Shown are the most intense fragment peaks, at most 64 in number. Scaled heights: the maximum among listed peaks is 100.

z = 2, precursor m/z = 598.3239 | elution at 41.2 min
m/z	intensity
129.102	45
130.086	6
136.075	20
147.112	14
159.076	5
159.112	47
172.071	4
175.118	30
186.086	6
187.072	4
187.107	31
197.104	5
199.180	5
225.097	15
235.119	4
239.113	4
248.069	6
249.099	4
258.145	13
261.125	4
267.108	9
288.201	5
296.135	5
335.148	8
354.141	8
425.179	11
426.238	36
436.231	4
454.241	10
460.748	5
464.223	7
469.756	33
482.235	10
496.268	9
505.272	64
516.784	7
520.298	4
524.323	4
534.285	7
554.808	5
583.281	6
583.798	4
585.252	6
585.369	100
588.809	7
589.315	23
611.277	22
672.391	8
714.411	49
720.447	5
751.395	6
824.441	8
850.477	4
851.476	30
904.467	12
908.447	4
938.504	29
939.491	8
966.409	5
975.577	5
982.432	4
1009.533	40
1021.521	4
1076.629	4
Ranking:
1) SVASHEPSLLR: 0.99
PTMs: none
Explained intensity: 74%
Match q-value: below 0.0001
Measured neutral mass: 1194.633 Da
Residues the ladder does not order: P7-L9
Fragment annotation: 585.369 y5 | 505.272 y9 2+ | 714.411 y6 | 159.112 a2 | 1009.533 y9 | 426.238 y7 2+ | 469.756 y8 2+ | 187.107 b2 | 175.118 y1 | 851.476 y7 | 938.504 y8 | 589.315 precursor-H2O 2+ | 611.277 b6 | 225.097 int(SH) | 258.145 b3 | 425.179 int(ASHE) | 454.241 a5 | 482.235 b5 | 267.108 int(HE) | 496.268 y9-H2O 2+ | 354.141 int(SHE) | 464.223 b5-H2O | 583.281 a6 | 197.104 int(SH-CO) | 159.076 int(AS) | 296.135 int(ASH) | 288.201 y2 | 554.808 y10 2+ | 460.748 y8-H2O 2+ | 908.447 b9 | 249.099 int(HE-H2O) | 239.113 int(HE-CO) | 1021.521 b10

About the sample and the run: Taxonomy: Cricetulus griseus. Sample conditions: strain: CHO-K1 (monoclonal antibody producing); material: cells; medium: SFM-II; treatment: temperature shift to 31 °C. Protein cleavage by trypsin. For these measurements the instrument was Orbitrap Eclipse and fragmentation was done by HCD.